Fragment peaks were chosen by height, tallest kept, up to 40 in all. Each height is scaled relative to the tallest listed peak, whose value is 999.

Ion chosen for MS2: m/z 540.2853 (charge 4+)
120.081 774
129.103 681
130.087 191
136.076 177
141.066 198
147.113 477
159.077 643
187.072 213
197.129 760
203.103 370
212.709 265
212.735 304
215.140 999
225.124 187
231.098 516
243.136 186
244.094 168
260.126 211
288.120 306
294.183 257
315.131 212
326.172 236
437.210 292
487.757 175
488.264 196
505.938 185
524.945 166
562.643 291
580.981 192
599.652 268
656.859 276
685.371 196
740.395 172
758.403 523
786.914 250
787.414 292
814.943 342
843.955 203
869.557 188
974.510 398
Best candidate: ELTE(cam)LGEQVKPHFEGIFK, 0.20 or ELTELGEQVK(cam)PHFEGIFK, 0.10 or ELTELGE(cam)QVKPHFEGIFK, 0.10 or none of these, 0.60
Observed mass: 2157.112 Da
Labelled peaks (first sequence): [(120.081, "immonium F"), (129.103, "y1-H2O"), (130.087, "y1-NH3"), (147.113, "y1"), (159.077, "int GE-CO"), (187.072, "int GE"), (215.140, "a2"), (225.124, "b2-H2O"), (243.136, "b2"), (260.126, "int TE(cam)-CO"), (288.120, "int TE(cam)"), (294.183, "y2"), (315.131, "int GEQ"), (326.172, "b3-H2O"), (487.757, "y8++"), (505.938, "y13+++"), (656.859, "y11-NH3++"), (740.395, "y6"), (758.403, "y13++"), (814.943, "y14++"), (974.510, "y8")]

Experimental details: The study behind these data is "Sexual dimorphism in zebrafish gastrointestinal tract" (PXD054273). Sample: Danio rerio. The sample: material: gastrointestinal tract. Cleaved with trypsin. Setup: Q Exactive HF, HCD.